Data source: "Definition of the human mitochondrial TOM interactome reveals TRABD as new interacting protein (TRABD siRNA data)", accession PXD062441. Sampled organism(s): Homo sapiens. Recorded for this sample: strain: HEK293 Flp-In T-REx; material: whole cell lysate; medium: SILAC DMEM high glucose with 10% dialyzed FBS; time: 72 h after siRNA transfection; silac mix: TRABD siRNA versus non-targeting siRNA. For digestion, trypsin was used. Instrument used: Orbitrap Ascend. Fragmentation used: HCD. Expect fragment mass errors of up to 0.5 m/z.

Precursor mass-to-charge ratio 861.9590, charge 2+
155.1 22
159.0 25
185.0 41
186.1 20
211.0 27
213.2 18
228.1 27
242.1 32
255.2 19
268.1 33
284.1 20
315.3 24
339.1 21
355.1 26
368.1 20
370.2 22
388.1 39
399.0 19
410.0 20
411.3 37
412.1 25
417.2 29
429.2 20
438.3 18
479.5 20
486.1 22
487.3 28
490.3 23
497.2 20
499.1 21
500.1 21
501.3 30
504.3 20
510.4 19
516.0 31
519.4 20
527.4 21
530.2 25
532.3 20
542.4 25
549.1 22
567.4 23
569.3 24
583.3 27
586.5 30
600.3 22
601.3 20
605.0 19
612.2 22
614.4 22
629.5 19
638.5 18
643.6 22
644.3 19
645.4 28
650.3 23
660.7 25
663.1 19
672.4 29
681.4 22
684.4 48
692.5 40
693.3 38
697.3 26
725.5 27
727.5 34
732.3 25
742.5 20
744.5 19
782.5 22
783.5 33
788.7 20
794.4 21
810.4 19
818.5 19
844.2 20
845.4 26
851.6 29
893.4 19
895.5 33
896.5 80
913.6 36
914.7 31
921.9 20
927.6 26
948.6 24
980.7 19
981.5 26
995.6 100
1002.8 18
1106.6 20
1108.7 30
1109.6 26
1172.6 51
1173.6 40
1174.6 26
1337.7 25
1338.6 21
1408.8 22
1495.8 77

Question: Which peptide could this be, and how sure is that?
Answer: VQSDGQIVLVDDWIK(+8)
Probability: 99%
Runners-up: none

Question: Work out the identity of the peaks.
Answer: 155.1 y1, 159.0 imm. W, 228.1 b2, 268.1 y2, 315.3 b3, 487.3 b5, 569.3 y4, 684.4 y5, 783.5 y6, 810.4 b8-NH3, 896.5 y7, 995.6 y8, 1108.7 y9, 1109.6 y9 isotope, 1408.8 y12, 1495.8 y13